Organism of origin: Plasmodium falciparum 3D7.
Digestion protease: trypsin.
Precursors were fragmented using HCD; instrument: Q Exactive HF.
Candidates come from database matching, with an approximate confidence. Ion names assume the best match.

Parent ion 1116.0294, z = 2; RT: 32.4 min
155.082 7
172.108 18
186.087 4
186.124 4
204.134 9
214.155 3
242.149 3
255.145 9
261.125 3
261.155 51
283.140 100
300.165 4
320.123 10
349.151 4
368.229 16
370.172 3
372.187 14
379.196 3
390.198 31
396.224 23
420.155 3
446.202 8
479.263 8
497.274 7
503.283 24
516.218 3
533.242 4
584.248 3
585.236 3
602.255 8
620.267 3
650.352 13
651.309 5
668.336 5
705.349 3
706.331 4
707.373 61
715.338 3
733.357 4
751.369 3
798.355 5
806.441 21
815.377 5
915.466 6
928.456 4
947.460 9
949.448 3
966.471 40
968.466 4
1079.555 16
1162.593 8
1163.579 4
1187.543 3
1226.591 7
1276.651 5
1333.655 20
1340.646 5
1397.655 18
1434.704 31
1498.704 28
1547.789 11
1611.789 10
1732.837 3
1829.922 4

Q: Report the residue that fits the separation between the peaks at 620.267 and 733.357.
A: A gap of 113.090 fits leucine or isoleucine (L/I), residue mass 113.084.

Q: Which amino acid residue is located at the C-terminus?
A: The residue is lysine (K).

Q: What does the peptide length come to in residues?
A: 21 residues in total.

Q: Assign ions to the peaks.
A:
y2+ +GK	204.134
y3+ +G	261.155
y4+ +E	390.198
y5+ +L	503.283
y6+ +F	650.352
y7+ +G	707.373
y8+ +V	806.441
y9+ +C(cam)	966.471
y10+ +I	1079.555
y11+ +M(ox)	1226.591
y12+ +N	1340.646
y13+ +G	1397.655
y14+ +T	1498.704
y15+ +I	1611.789
y18++ +PGQ	947.460
b6+	620.267
b7+ +I	733.357
y2-H2O+	186.124
y4-H2O+	372.187
y9-NH3+	949.448
y11-CH4SO+	1162.593
y13-CH4SO+	1333.655
y14-CH4SO+	1434.704
y15-CH4SO+	1547.789
y18-CH4SO+	1829.922
y18-CH4SO++	915.466
b3-H2O+	320.123
b6-H2O+	602.255
b7-H2O+	715.338
int. PG	155.082
int. GQ	186.087
int. QI-CO	214.155
int. QI	242.149
int. YP	261.125
int. PGQ	283.140
int. PGQI	396.224
int. TGNM(ox)	420.155
int. YPGQ	446.202
int. PGQIT	497.274

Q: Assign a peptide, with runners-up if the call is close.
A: SSYPGQITGNM(ox)IC(cam)VGFLEGGK (0.99)